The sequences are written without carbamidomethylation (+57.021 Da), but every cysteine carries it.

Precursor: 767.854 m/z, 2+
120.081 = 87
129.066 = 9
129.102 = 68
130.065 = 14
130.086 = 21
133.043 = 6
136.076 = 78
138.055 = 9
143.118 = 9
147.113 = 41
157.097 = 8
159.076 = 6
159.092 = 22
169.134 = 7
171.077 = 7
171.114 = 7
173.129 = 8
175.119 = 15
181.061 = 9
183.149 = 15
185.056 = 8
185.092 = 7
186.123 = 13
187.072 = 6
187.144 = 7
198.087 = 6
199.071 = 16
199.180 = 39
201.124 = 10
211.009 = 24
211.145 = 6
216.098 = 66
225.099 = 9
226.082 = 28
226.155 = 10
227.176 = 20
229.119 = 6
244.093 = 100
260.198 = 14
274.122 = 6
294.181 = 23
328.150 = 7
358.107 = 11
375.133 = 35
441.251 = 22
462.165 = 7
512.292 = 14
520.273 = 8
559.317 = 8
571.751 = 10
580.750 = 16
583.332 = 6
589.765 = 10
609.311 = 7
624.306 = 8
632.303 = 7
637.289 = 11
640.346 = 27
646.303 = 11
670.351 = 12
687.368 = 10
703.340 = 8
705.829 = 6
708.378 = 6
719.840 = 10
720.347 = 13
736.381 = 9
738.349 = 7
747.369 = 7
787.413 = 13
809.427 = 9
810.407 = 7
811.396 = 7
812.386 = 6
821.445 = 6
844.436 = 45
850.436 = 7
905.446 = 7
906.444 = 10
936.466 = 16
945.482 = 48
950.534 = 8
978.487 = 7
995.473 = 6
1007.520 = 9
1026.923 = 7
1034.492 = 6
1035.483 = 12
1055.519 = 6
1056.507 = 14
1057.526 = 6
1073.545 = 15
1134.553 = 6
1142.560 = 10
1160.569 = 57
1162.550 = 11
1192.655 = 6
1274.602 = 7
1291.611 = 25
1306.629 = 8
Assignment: NEMSQTGFGAAFFK [99%]
Elemental formula: C69H99N17O21S
Explained intensity: 51%
Backbone bonds with an ion: 11 of 13
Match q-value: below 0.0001
Order taken from the database: N1-E2, G9-A10
Identified fragments:
147.113: y(1)
294.181: y(2)
441.251: y(3)
512.292: y(4)
640.346: y(6)
787.413: y(7)
844.436: y(8)
945.482: y(9)
1073.545: y(10)
1160.569: y(11)
1291.611: y(12)
646.303: y(12)++
244.093: b(2)
375.133: b(3)
462.165: b(4)
129.102: y(1)-H2O
130.086: y(1)-NH3
1055.519: y(10)-H2O
1056.507: y(10)-NH3
1142.560: y(11)-H2O
226.082: b(2)-H2O
358.107: b(3)-NH3
216.098: a(2)
129.066: internal GA
159.076: internal TG
120.081: immonium F

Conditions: Sample source (organism): Dicentrarchus labrax. The study characterises the serum proteome of European sea bass by shotgun proteomics and compares serum from fish vaccinated against red-spotted grouper nervous necrosis nodavirus (RGNNV) with serum from unvaccinated fish. Experimental condition: material: blood serum. Proteins were proteolysed with trypsin. Instrument used: Orbitrap Exploris 480.